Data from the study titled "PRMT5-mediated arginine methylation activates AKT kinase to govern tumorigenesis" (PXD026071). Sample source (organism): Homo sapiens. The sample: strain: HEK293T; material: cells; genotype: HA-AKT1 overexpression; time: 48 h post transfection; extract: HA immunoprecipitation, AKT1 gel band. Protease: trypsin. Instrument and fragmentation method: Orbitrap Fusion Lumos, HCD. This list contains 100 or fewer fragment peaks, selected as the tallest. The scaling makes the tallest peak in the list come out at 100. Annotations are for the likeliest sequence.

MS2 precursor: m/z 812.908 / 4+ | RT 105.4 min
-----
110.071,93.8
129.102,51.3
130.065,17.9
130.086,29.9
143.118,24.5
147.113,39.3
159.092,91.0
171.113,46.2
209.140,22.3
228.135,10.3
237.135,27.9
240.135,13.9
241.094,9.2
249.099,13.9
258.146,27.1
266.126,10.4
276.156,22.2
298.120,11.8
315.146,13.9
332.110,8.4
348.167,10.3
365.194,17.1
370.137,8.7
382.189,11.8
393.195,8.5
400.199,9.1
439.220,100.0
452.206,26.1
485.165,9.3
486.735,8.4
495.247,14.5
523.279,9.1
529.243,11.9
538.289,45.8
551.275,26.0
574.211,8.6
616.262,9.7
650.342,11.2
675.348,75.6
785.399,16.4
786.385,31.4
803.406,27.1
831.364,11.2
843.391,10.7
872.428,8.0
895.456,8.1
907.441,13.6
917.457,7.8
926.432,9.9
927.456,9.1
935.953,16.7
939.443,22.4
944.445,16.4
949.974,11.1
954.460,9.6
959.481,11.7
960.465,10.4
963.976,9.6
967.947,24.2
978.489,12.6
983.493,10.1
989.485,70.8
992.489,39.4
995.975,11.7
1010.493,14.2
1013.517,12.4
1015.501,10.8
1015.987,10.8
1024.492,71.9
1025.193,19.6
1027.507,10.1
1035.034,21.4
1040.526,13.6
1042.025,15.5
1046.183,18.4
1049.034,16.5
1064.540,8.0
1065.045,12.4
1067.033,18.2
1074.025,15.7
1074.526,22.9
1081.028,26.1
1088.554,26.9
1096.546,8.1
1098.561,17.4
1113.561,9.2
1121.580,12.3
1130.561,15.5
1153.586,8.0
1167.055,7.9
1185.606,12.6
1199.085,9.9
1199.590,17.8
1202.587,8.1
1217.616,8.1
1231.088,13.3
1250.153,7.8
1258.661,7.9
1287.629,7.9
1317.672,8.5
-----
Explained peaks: immonium H 110.071 | y1-H2O 129.102 | y1-NH3 130.086 | a2 143.118 | y1 147.113 | immonium W 159.092 | b2 171.113 | internal-HV-CO 209.140 | b3 228.135 | internal-HV 237.135 | y2-H2O 258.146 | internal-QH 266.126 | y2 276.156 | internal-WQ 315.146 | internal-SED 332.110 | internal-QHV 365.194 | internal-HVY 400.199 | y3 439.220 | internal-WQH 452.206 | y7-NH3^2 486.735 | y7^2 495.247 | internal-HVYE 529.243 | y4 538.289 | internal-VWQH 551.275 | b7 616.262 | y5 675.348 | y6-H2O 785.399 | y6-NH3 786.385 | y6 803.406 | b10-H2O 926.432 | b10 944.445 | b17^2 960.465 | y7 989.485 | b18^2 995.975 | b19-NH3^2 1015.987 | b19^2 1024.492 | b20^2 1081.028 | y8 1088.554 | y17^2 1096.546 | b21^2 1130.561 | y19-CH4SO^2 1185.606 | y19^2 1217.616 | y10 1258.661 | b23^2 1287.629
Putative IDs:
1) LGGGSEDAKEIM[+15.9949]QHRFFAGIVWQHVYEK (prob. 99%)
PTMs: oxidation on M12
Elemental formula: C147H218N40O42S
Matched intensity: 63%
Cleavages seen: 17 of 27
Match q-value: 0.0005
Protein match: RAC-alpha serine/threonine-protein kinase (AKT1, P31749)
Residues: 392-419
Precursor neutral mass: 3247.603 Da